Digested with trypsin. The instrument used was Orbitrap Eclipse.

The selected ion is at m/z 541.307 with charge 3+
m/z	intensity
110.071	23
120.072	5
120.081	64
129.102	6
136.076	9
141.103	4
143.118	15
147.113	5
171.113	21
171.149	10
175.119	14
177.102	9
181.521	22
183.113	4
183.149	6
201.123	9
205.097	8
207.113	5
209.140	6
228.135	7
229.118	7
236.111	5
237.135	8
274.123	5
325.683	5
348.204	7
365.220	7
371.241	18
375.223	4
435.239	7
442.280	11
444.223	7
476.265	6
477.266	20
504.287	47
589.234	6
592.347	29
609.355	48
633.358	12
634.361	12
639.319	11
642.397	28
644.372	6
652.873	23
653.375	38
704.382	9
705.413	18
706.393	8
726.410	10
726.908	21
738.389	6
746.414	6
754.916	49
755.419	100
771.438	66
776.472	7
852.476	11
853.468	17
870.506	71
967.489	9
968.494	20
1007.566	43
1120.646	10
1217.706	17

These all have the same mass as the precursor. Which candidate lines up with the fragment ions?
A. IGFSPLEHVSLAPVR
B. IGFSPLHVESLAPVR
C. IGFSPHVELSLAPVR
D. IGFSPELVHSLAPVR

Best fit: B

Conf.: 99%
Peak assignments:
y(1)	175.119
y(3)	371.241
y(4)	442.280
y(6)	642.397
y(7)	771.438
y(8)	870.506
y(9)	1007.566
y(9)++	504.287
y(10)	1120.646
y(11)	1217.706
y(11)++	609.355
y(12)++	652.873
y(13)++	726.410
y(14)++	754.916
b(2)	171.113
a(2)	143.118
internal-GF-CO	177.102
internal-SL-H2O	183.113
internal-SL	201.123
internal-GF	205.097
internal-HV-CO	209.140
internal-VE	229.118
internal-HV	237.135
internal-PLH	348.204
internal-SPLH	435.239
imm(H)	110.071
imm(F)	120.081